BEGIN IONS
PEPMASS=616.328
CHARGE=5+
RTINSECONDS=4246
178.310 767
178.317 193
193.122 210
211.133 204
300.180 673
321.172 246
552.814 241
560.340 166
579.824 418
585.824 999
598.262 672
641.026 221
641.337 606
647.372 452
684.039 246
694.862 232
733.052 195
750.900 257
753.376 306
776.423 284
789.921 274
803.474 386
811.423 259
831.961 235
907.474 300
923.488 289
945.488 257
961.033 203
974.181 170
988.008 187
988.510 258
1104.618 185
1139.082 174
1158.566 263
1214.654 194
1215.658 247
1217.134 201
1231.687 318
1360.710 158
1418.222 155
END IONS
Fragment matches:
y6^2: 321.172
c10^2: 552.814
c5: 560.340
c17^3: 641.026
y6: 641.337
c6: 647.372
c18^3: 684.039
y12^2: 694.862
z13^2: 750.900
z7: 753.376
c14^2: 789.921
c7: 803.474
z21^3: 811.423
z16^2: 923.488
z25^3: 945.488
c17^2: 961.033
c26^3: 974.181
z17^2: 988.008
z17^2 13C: 988.510
c10: 1104.618
z10: 1158.566
Proposed sequence: KVDVTSRAVMEIMTKTIEYLQPNPASR
Chance of being right: 0.99
Modifications: none; Theoretical neutral mass: 3076.6049 Da; Intensity explained: 46%; Bond coverage: 13 of 26; Protein match: Endophilin-A1 (SH3GL2, Q99962); Taxon: Homo sapiens; Residues the ladder does not order: K1-V2, D3-T5, A8-M10, I12-T14, T16-I17, Y19-L20, P22-S26

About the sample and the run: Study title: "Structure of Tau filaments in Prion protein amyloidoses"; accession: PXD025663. The sample analysed here came from Homo sapiens. The sample: material: frontal cortex; clinical group: Alzheimer disease; extract: sarkosyl-insoluble Tau fraction. Protein digestion was performed with trypsin. Instrument: Orbitrap Fusion Lumos (fragmentation by EThcD).